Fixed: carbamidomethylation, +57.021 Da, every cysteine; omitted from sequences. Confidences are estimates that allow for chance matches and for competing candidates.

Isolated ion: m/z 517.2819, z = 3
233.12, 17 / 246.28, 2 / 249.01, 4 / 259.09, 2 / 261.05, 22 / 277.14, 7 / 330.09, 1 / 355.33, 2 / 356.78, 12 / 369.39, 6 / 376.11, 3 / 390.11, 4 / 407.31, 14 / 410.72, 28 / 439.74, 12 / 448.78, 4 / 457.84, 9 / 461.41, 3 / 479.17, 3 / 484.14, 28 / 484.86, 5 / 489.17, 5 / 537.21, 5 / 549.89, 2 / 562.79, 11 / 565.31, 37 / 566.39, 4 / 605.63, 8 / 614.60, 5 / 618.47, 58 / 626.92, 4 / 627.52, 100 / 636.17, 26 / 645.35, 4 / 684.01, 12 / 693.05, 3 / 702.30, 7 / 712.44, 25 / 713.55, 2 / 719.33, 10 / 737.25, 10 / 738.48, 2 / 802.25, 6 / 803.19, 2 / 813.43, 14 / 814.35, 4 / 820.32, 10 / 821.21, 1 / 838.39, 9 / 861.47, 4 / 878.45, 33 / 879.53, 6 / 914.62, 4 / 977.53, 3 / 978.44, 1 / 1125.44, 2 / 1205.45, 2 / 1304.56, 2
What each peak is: 246.28 = y2+ +VK, 565.31 = y5+ +GYV, 712.44 = y6+ +F, 356.78 = y6++, 813.43 = y7+ +T, 407.31 = y7++, 914.62 = y8+ +T, 457.84 = y8++, 645.35 = y11++ +EFV, 261.05 = b2+ +FL, 390.11 = b3+ +E, 537.21 = b4+ +F, 636.17 = b5+ +V, 737.25 = b6+ +T, 369.39 = b6++, 838.39 = b7+ +T, 1205.45 = b10+ +FGY, 1304.56 = b11+ +V, 448.78 = y8-H2O++, 618.47 = b5-H2O+, 719.33 = b6-H2O+, 820.32 = b7-H2O+, 410.72 = b7-H2O++, 484.14 = b8-H2O++, 233.12 = a2+, 566.39 = y5+ isotope, 713.55 = y6+ isotope, 814.35 = y7+ isotope, 821.21 = b7-H2O+ isotope
Shortlist:
  FLEFVTTFGYVVK | 99%
Mods: none
Calculated monoisotopic mass: 1548.8228 Da
Share of listed intensity explained: 59%
Bonds covered: 9 of 12
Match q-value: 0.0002
Order taken from the database: F1-L2, G9-Y10, V12-K13

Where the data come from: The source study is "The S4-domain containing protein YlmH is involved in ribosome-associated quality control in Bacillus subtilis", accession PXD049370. Sample origin: Bacillus subtilis subsp. subtilis str. 168. Recorded for this sample: strain: 168; material: cells; medium: LB; extract: anti-FLAG affinity pull-down, in-gel tryptic digest. The proteins were cleaved with trypsin. The peptides were measured on Q Exactive Plus. The fragment scans are low resolution (about ±0.5 m/z).